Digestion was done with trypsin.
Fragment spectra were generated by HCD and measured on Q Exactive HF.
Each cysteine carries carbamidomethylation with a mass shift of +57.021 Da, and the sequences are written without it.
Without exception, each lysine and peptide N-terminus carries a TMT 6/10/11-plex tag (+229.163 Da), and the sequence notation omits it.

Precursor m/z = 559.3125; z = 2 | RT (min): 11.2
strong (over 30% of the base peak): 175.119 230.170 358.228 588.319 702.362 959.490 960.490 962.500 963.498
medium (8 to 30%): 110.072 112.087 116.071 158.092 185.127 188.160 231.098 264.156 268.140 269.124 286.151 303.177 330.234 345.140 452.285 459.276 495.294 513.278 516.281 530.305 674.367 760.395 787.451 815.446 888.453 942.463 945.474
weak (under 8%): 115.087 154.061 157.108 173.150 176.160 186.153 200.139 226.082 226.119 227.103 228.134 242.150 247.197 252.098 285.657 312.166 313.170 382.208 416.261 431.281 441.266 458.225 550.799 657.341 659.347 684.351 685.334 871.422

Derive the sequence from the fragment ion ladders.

From precursor m/z 559.3125 and charge 2+, the neutral mass comes to 1116.610 Da.

Stepping through the y ions from the C-terminus, beginning from water plus a proton (19.018):
y1 175.119: +156.101 = R
y2 303.177: +128.058 = Q
y3 416.261: +113.084 = L/I
y4 530.305: +114.044 = N
y5 659.347: +129.042 = E
y6 760.395: +101.048 = T
Difference between MH+ and the last y ion: 357.22 = Q with the terminal +229.16

b ladder, read from the N-terminal end, beginning with a proton (1.007):
b1 358.228: +357.221 = Q with the terminal +229.16
b2 459.276: +101.048 = T
b3 588.319: +129.043 = E
b4 702.362: +114.043 = N
b5 815.446: +113.084 = L/I
What remains between the final b ion and the whole peptide (MH+, less water)? 284.16 = a gap, perhaps Q + R

QTENLQR, calculated mass 1116.609 Da, is the peptide that was matched. The steps do not tell L from I, so the letters chosen there are not shown by the ladders.

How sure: 99%
Interpreted peaks:
ion	m/z
immonium R-NH3	112.087
y1-H2O+	157.108
y1-NH3+	158.092
y1+	175.119
NL-CO internal	200.139
NL internal	228.134
cleaved tag	230.170
TE internal	231.098
LQ internal	242.150
y2-NH3+	286.151
y2+	303.177
a1+	330.234
TEN internal	345.140
b1+	358.228
y3+	416.261
a2+	431.281
b2-H2O+	441.266
TENL internal	458.225
b2+	459.276
y4-NH3+	513.278
y4+	530.305
p-NH3++	550.799
b3+	588.319
y5+	659.347
a4+	674.367
b4-H2O+	684.351
b4-NH3+	685.334
b4+	702.362
y6+	760.395
a5+	787.451
b5+	815.446